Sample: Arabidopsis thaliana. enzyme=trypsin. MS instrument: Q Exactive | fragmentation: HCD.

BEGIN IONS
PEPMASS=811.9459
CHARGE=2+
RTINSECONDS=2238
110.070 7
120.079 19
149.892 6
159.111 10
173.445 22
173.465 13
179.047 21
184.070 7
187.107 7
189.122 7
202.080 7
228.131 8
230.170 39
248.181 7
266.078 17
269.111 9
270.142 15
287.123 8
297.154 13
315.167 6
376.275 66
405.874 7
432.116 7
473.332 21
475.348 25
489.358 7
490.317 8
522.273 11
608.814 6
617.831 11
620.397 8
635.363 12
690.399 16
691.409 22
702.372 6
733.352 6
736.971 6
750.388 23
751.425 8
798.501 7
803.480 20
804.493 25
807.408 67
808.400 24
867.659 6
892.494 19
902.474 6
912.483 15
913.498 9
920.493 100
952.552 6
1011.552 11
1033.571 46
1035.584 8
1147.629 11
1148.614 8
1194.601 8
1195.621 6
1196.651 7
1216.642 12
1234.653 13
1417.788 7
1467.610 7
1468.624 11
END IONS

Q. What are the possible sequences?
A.
* (tmt)-EYIDGLLNSISVA	confident

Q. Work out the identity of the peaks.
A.
920.493 → b6
807.408 → b5
1033.571 → b7
230.170 → intact tag
750.388 → b4
892.494 → a6
1234.653 → b9
297.154 → internal-LNS-H2O
635.363 → b3
1216.642 → b9-H2O
1147.629 → b8
522.273 → b2
189.122 → y2
902.474 → b6-H2O
315.167 → internal-LNS

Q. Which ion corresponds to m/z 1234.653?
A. m/z 1234.653 is b9: the first 9 residues (EYIDGLLNS), charge 1+.

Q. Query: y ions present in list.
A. y2.